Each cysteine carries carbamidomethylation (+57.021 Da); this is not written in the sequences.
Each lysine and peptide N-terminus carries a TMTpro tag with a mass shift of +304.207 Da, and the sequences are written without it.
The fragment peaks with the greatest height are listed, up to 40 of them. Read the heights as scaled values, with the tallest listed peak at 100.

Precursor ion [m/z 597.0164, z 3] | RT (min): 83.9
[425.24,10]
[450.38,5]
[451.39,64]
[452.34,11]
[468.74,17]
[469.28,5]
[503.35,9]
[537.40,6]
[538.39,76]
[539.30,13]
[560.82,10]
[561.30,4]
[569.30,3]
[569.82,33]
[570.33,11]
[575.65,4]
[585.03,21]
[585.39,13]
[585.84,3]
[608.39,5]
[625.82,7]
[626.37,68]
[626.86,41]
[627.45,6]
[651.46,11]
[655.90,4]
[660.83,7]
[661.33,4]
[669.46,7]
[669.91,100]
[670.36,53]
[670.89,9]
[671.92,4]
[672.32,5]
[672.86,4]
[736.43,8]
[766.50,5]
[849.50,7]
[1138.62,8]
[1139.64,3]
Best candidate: GFVQLSSDLSK - firm
Mods: only the fixed ones
Molecular formula: C68[13C]14H135N15[15N]4O24
Theoretical neutral mass: 1788.0278 Da
Share of listed intensity explained: 68%
Peptide ends: one end was not made by the enzyme
Residues whose order the peaks leave open: G1-V3
Peak assignments: 425.24 is b5 2+ | 451.39 is y1 | 452.34 is y1 isotope | 468.74 is b6 2+ | 503.35 is b7-H2O 2+ | 538.39 is y2 | 539.30 is y2 isotope | 560.82 is b8-H2O 2+ | 569.82 is b8 2+ | 608.39 is b3 | 626.37 is b9 2+ | 651.46 is y3 | 660.83 is b10-H2O 2+ | 669.91 is b10 2+ | 736.43 is b4 | 766.50 is y4 | 849.50 is b5 | 1138.62 is b8 | 1139.64 is b8 isotope

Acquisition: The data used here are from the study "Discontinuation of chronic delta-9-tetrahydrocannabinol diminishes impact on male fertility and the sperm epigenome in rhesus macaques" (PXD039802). Species of origin: Macaca mulatta. Experimental condition: run type: fraction series; material: seminal fluid; mixed conditions: pre-THC, moderate THC, heavy THC and post-discontinuation samples plus pooled reference. Proteins were subjected to digestion with trypsin. The instrument was Orbitrap Fusion. Low-resolution MS/MS; allow 0.5 m/z on fragment masses.